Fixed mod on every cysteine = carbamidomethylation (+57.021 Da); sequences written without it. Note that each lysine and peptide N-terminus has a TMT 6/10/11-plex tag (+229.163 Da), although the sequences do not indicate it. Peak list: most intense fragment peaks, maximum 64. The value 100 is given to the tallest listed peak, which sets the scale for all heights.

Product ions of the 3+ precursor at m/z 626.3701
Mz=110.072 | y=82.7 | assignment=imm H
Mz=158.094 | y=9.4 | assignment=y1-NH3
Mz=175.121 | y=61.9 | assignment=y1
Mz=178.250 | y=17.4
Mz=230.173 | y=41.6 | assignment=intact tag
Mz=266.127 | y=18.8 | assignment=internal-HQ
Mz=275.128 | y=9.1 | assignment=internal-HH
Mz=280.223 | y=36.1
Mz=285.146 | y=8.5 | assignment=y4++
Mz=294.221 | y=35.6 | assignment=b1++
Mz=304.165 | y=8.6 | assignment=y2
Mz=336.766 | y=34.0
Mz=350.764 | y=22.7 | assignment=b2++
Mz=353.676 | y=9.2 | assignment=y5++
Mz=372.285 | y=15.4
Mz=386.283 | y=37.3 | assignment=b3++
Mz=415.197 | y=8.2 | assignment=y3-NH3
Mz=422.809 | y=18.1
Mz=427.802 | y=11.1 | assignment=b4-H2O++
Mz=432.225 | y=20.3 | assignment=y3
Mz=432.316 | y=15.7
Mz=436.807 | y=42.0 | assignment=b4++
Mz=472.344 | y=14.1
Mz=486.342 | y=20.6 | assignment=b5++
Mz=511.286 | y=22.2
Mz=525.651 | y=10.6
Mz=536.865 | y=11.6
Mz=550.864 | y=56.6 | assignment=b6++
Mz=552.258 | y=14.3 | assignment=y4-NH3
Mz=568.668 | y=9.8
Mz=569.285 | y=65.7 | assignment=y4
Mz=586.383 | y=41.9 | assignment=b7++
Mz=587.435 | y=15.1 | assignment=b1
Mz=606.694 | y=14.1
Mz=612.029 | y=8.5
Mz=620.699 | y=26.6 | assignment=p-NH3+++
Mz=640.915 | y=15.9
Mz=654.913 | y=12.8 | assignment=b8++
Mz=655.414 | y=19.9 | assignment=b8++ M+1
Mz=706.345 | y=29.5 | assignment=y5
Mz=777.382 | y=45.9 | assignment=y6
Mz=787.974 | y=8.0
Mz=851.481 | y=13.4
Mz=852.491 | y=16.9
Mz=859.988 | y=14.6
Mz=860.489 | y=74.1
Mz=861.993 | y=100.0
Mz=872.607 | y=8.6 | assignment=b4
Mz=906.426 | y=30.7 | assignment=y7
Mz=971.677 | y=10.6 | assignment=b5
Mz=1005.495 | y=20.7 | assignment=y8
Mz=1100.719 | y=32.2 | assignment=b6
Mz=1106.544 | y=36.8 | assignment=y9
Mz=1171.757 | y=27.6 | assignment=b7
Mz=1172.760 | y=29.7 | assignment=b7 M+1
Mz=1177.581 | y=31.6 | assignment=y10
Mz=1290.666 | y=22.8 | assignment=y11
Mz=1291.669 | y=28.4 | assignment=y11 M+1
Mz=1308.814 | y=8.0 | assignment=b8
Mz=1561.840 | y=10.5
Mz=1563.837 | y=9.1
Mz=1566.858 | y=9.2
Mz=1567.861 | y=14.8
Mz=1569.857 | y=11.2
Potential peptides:
1. KIATVEAHHQER: confident
Molecular formula: C76[13C]8H139N23[15N]2O23
Theoretical neutral mass: 1876.0685 Da
Error: +10.6 ppm
Intensity explained: 67%
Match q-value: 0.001
Precursor neutral mass: 1876.088 Da
Order not shown by the fragments: none

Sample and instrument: The material is from Desulfitobacterium hafniense DCB-2. Sample conditions: strain: DCB-2; material: cells; extract: OFF-Gel peptide fraction; fraction: 10. The enzyme used for digestion was trypsin. Precursors were fragmented using HCD; instrument: Orbitrap Fusion Lumos.